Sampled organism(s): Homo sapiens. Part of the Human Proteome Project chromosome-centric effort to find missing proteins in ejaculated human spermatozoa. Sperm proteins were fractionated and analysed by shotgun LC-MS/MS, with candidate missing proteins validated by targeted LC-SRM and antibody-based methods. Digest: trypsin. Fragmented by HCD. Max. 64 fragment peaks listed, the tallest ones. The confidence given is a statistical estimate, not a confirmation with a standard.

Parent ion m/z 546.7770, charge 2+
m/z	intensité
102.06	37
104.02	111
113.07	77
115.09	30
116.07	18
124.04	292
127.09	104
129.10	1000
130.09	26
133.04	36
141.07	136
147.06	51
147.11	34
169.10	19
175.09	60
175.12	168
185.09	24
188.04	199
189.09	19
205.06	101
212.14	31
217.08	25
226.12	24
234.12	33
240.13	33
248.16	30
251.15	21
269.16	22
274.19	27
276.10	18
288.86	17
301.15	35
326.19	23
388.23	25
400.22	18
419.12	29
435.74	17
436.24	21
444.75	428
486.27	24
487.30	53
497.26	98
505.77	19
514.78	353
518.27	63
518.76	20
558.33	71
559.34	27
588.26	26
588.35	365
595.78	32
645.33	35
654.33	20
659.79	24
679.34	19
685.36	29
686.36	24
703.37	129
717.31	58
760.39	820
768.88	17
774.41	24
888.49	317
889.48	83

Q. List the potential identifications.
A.
  GM(ox)KGDTVNVR - 99%

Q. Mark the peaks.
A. 141.07 is b2-CH4SO; 175.12 is y1; 189.09 is int(DT-CO); 205.06 is b2; 217.08 is int(DT); 269.16 is b3-CH4SO; 274.19 is y2; 301.15 is int(KGD); 326.19 is b4-CH4SO; 388.23 is y3; 435.74 is y8-H2O^2; 436.24 is y8-NH3^2; 444.75 is y8^2; 486.27 is y9-CH4SO^2; 487.30 is y4; 514.78 is precursor-CH4SO^2; 518.27 is y9^2; 588.35 is y5; 685.36 is y6-H2O; 686.36 is y6-NH3; 703.37 is y6; 760.39 is y7; 888.49 is y8